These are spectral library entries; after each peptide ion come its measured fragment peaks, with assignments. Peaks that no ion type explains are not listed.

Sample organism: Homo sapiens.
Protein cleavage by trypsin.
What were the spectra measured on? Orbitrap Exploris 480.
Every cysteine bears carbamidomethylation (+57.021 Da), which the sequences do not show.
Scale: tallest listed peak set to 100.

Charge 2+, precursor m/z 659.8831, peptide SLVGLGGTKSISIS
173.129,89% (a2)
201.124,100% (b2)
219.134,13% (y2)
339.199,13% (b4-H2O)
357.211,22% (b4)
849.468,48% (y9)
900.519,37% (b10)
1013.600,17% (b11)
1019.573,47% (y11)
1082.621,41% (b12-H2O)
1100.632,36% (b12)
Chance of being right: 99%

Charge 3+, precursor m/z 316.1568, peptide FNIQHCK
110.072,7% (imm(H))
120.081,100% (imm(F))
147.113,3% (y1)
222.605,1% (y3^2)
262.118,2% (b2)
266.125,2% (int. QH)
278.122,6% (y4-NH3^2)
298.096,4% (int. HC)
307.144,10% (y2)
343.176,3% (y5^2)
391.684,2% (y6-NH3^2)
444.200,9% (y3)
555.234,10% (y4-NH3)
572.261,5% (y4)
685.341,2% (y5)
Chance of being right: 98%